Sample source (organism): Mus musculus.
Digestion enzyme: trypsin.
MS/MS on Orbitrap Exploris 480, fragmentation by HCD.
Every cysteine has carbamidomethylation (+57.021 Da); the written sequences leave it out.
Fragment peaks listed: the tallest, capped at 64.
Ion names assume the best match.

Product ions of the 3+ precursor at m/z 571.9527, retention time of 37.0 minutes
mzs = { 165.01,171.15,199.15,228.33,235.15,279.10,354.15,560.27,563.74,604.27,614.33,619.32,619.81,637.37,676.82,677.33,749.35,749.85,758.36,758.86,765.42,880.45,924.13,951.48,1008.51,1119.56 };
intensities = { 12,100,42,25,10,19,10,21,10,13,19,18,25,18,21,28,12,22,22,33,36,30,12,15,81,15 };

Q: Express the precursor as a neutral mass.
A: The calculation (m/z − 1.00728) × 3 returns 1712.836 Da.

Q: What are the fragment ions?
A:
y6+	637.37
y8+	765.42
y9+	880.45
y10+	951.48
y11+	1008.51
y13++	619.32
y14++	676.82
y15++	758.36
b2+	199.15
y12-NH3+	1119.56
y15-H2O++	749.35
y15-NH3++	749.85
b5-H2O+	560.27
a2+	171.15
y14++ 13C	677.33
y15++ 13C	758.86

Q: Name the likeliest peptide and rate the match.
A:
1. VVYDTQGADGASGKAFK, 99%

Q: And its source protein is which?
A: Ras-related protein Rab-27B (Rab27b, Q99P58), residues 51 to 67.

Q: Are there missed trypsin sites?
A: After K14; 1 in total.

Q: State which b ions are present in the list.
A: b2.